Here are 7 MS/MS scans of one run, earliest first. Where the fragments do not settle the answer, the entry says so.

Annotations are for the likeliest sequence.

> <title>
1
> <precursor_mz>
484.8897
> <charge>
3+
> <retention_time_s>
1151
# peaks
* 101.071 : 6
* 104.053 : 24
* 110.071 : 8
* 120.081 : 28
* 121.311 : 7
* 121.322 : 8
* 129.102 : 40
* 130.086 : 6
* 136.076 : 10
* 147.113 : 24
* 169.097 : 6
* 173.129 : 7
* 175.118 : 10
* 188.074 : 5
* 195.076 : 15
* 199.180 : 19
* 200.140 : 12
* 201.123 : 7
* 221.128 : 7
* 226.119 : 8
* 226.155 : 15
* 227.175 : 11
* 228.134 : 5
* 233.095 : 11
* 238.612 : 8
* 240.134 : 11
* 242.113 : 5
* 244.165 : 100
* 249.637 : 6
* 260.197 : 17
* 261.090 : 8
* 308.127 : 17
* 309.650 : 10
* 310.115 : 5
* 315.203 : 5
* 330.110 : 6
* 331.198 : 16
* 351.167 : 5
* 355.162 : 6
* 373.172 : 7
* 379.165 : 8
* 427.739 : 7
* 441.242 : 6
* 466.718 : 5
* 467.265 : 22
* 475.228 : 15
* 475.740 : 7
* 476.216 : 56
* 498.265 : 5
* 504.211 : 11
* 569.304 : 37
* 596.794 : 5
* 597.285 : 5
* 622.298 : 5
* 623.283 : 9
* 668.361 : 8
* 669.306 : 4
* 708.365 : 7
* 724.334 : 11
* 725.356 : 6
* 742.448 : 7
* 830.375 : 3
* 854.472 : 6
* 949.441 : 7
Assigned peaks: -
Shortlist: unknown

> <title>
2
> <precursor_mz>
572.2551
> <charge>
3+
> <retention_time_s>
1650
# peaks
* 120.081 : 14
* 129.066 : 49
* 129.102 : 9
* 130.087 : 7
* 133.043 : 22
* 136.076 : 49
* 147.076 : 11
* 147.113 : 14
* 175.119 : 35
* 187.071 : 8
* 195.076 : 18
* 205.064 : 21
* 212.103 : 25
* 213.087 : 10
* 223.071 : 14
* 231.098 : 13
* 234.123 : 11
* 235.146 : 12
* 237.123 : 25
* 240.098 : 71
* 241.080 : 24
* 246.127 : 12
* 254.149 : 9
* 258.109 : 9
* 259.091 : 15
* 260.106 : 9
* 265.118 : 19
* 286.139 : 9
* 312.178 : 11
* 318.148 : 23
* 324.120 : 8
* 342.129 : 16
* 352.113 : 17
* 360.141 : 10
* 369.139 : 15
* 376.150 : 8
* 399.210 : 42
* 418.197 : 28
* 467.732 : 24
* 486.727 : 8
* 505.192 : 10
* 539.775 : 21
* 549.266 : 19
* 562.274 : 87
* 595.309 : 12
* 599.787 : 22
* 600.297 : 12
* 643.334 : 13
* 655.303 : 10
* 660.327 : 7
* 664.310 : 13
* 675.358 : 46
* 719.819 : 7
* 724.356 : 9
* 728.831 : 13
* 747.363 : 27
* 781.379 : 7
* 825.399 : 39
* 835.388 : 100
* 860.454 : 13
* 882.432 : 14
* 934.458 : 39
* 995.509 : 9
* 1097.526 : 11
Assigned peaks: y1 175.119, y2 312.178, y3 399.210, y4 562.274, y5 675.358, y6 835.388, y6++ 418.197, y7 934.458, y7++ 467.732, y8 1097.526, y8++ 549.266, y9++ 599.787, y10++ 664.310, y11++ 728.831, b2 258.109, y10-H2O++ 655.303, y11-H2O++ 719.819, b2-H2O 240.098, b2-NH3 241.080, b3-H2O 369.139, internal ET-H2O 213.087, internal ET 231.098, internal TY-CO 237.123, internal EE 259.091, internal VC[Carbamidomethyl] 260.106, internal TY 265.118, internal EET-H2O 342.129, internal EET 360.141, immonium C(cam) 133.043, immonium Y 136.076
Shortlist:
- EQEETYVC[Carbamidomethyl]IYSHR with an M+1 precursor (prob. 0.99)
Modifications: carbamidomethylation on C8
Backbone bonds with an ion: 11 of 12

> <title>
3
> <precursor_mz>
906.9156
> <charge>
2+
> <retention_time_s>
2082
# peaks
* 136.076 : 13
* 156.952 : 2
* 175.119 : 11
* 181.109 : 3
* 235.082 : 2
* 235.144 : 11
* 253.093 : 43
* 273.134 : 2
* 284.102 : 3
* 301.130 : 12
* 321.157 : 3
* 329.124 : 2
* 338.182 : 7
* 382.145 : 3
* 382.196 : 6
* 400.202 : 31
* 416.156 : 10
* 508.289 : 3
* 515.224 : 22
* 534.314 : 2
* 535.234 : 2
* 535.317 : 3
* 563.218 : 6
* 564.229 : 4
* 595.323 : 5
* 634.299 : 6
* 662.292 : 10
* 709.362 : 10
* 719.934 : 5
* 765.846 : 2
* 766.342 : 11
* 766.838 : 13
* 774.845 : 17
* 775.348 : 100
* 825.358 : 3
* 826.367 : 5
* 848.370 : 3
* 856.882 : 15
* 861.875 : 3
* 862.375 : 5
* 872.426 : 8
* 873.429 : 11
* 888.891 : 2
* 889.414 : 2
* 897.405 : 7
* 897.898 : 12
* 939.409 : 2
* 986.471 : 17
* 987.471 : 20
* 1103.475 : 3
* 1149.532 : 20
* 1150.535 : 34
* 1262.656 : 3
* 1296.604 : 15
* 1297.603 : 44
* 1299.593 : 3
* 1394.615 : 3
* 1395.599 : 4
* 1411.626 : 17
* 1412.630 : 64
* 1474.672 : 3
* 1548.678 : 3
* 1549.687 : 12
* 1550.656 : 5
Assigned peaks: y1 175.119, y2 338.182, y4 508.289, y5 595.323, y6 709.362, y7 872.426, y8 986.471, y9 1149.532, y10 1296.604, y11 1411.626, y12 1548.678, y12++ 774.845, b3 400.202, b4 515.224, b5 662.292, b6 825.358, b7 939.409, y2-NH3 321.157, y11-NH3 1394.615, y12-H2O++ 765.846, y12-NH3++ 766.342, a2 235.144, a5 634.299, p-NH3++ 897.405, internal YHD 416.156, immonium Y 136.076, y12-NH3++ isotope 766.838, y12++ isotope 775.348, b6 isotope 826.367, y7 isotope 873.429, p-NH3++ isotope 897.898, y8 isotope 987.471, y9 isotope 1150.535, y10 isotope 1297.603, y11 isotope 1412.630, y12 isotope 1549.687
Shortlist:
- VYHDFYNYNSGIYR with an M+2 precursor (prob. 0.99)
Modifications: none
Backbone bonds with an ion: 11 of 13

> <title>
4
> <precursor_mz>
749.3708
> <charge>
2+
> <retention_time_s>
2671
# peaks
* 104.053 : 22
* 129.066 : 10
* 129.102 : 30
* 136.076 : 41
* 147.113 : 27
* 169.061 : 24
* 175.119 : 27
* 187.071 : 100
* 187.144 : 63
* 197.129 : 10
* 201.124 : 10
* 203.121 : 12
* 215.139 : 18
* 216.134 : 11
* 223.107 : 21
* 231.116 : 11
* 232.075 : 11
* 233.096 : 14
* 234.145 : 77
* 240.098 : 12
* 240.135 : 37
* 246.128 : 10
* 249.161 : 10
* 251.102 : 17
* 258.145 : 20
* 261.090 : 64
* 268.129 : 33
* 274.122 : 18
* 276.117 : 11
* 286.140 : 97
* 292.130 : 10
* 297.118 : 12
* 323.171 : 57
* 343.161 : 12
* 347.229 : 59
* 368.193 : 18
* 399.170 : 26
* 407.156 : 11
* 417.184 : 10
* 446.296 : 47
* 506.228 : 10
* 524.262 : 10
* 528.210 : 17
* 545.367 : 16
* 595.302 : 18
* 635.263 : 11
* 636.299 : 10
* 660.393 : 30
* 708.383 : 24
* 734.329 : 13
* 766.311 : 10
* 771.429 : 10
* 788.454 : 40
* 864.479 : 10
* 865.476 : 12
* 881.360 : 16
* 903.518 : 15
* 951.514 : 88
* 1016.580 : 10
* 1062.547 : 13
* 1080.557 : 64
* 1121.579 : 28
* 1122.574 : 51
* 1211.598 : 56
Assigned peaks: y1 147.113, y2 234.145, y3 347.229, y4 446.296, y5 545.367, y6 660.393, y7 788.454, y8 951.514, y9 1080.557, y10 1211.598, b2 187.071, b3 286.140, b4 417.184, y1-H2O 129.102, y2-H2O 216.134, y7-NH3 771.429, y9-H2O 1062.547, b2-H2O 169.061, b3-H2O 268.129, b4-H2O 399.170, b5-H2O 528.210, a3 258.145, internal IS 201.124, internal VM-CO 203.121, internal VM 231.116, internal ME-CO 233.096, internal ME 261.090, internal YQ 292.130, internal QDV 343.161, internal YQD 407.156, internal YQDV 506.228, immonium M 104.053, immonium Y 136.076
Shortlist:
- EGVMEYQDVVISK with an M+1 precursor (prob. 0.99)
Modifications: none
Backbone bonds with an ion: 11 of 12

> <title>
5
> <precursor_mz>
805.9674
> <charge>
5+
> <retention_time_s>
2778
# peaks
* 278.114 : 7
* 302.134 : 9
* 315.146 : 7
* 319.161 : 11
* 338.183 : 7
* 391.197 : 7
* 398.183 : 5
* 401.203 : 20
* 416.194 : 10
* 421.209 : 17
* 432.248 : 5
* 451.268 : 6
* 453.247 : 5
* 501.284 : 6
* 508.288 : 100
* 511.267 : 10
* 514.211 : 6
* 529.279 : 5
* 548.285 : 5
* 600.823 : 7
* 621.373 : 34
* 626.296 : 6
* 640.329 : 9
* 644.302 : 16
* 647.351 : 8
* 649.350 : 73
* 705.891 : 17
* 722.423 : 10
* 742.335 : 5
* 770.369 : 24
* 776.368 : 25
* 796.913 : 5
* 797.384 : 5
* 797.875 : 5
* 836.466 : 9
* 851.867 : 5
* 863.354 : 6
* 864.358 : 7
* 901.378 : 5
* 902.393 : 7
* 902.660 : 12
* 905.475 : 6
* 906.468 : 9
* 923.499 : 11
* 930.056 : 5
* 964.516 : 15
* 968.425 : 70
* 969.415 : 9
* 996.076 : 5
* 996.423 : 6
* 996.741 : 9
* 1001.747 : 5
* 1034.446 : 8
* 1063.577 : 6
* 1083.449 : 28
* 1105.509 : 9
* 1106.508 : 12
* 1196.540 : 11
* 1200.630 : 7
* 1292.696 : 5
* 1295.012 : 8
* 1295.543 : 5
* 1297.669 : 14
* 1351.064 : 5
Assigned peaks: y2 338.183, y3 451.268, y4 508.288, y5 621.373, y6 722.423, y7 836.466, y8 923.499, b4 401.203, b27+++ 996.741, b28+++ 1034.446, y8-NH3 906.468, y8-H2O++ 453.247, internal SVD 302.134
Shortlist:
- VSVDPNSGC[Carbamidomethyl]NSC[Carbamidomethyl]EFC[Carbamidomethyl]HSGKPHFC[Carbamidomethyl]PIGGISNTIGIYR with an M+2 precursor (prob. 0.85)
Modifications: carbamidomethylation on C9, carbamidomethylation on C12, carbamidomethylation on C15 and carbamidomethylation on C23
Backbone bonds with an ion: 9 of 35

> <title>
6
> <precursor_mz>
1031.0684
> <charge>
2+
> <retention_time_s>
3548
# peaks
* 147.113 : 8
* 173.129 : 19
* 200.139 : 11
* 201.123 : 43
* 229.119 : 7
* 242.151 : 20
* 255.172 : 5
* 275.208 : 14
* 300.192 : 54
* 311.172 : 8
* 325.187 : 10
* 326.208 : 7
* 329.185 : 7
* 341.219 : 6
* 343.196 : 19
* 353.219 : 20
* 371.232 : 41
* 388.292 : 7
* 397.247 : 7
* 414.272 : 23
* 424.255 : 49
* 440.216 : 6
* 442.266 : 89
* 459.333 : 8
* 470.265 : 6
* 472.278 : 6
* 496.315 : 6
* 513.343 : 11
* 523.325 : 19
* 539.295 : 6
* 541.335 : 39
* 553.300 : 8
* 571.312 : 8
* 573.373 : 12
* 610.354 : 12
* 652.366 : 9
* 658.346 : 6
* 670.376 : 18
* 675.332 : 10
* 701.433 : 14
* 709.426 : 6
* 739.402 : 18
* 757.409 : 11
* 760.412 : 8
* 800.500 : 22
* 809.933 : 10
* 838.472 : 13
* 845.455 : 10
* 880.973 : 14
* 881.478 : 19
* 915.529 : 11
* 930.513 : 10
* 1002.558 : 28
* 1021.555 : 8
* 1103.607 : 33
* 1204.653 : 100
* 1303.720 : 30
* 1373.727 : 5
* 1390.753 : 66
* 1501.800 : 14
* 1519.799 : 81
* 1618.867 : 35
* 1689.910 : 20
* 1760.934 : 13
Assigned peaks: y1 147.113, y2 275.208, y3 388.292, y4 459.333, y5 573.373, y6 701.433, y7 800.500, y8 915.529, y9 1002.558, y10 1103.607, y11 1204.653, y12 1303.720, y12++ 652.366, y13 1390.753, y14 1519.799, y15 1618.867, y15++ 809.933, y16 1689.910, y16++ 845.455, y17 1760.934, y17++ 880.973, y18++ 930.513, b2 201.123, b3 300.192, b4 371.232, b5 442.266, b6 541.335, b7 670.376, b8 757.409, y13-NH3 1373.727, y14-H2O 1501.800, b4-H2O 353.219, b5-H2O 424.255, b6-H2O 523.325, b8-H2O 739.402, b9-H2O 838.472, a2 173.129, a5 414.272, a6 513.343, p-H2O++ 1021.555, internal VE 229.119, internal VAA 242.151, internal VAAV 341.219, y17++ isotope 881.478
Shortlist:
- SLVAAVESVTTSDVQNALKK with an M+1 precursor (prob. 0.99)
Modifications: none
Backbone bonds with an ion: 18 of 19

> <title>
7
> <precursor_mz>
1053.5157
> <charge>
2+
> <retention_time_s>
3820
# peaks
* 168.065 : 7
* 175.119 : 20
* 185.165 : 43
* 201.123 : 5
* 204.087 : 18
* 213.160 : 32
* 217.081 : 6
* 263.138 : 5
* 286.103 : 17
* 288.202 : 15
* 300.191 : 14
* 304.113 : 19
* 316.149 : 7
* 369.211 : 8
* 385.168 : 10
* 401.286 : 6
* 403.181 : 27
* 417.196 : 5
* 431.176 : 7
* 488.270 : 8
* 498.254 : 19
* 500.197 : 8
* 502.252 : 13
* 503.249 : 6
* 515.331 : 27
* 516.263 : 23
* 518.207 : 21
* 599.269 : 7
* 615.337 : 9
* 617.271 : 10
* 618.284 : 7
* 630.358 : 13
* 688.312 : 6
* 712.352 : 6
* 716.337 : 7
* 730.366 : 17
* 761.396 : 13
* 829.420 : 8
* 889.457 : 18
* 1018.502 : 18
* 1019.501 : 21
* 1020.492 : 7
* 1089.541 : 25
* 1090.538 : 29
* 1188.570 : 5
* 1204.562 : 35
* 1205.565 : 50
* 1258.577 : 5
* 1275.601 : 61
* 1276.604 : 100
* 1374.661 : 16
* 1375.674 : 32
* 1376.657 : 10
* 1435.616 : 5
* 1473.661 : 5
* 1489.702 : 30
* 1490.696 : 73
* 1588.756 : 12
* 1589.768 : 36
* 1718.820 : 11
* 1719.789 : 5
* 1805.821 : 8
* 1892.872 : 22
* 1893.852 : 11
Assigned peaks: y1 175.119, y2 288.202, y3 401.286, y4 515.331, y5 630.358, y6 761.396, y7 889.457, y8 1018.502, y9 1089.541, y10 1204.562, y11 1275.601, y12 1374.661, y13 1489.702, y14 1588.756, b2 213.160, b3 300.191, b5 516.263, b6 615.337, b7 730.366, b8 829.420, y11-NH3 1258.577, b4-H2O 369.211, b5-H2O 498.254, b7-H2O 712.352, a2 185.165, a5 488.270, internal IS 201.123, internal SE 217.081, internal SSE-H2O 286.103, internal SSE 304.113, internal SEV 316.149, internal SSEV 403.181, internal ISSE 417.196, internal SEVD 431.176, y8 isotope 1019.501, y9 isotope 1090.538, y10 isotope 1205.565, y11 isotope 1276.604, y12 isotope 1375.674, y13 isotope 1490.696, y14 isotope 1589.768
Shortlist:
- VISSEVDVADAEQMDNILR with an M+2 precursor (prob. 0.99)
Modifications: none
Backbone bonds with an ion: 16 of 18

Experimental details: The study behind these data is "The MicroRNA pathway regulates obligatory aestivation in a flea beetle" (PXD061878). The sample was obtained from Psylliodes chrysocephalus. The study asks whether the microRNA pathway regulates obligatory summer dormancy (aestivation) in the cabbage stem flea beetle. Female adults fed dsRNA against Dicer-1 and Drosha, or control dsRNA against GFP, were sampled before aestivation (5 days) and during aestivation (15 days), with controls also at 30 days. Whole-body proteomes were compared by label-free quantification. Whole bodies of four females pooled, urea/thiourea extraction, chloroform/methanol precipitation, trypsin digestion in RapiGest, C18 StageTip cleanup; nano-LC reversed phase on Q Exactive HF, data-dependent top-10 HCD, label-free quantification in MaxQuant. Sample details: material: whole body, adult females (pool of 4). The sample was digested using trypsin. Fragmentation by HCD.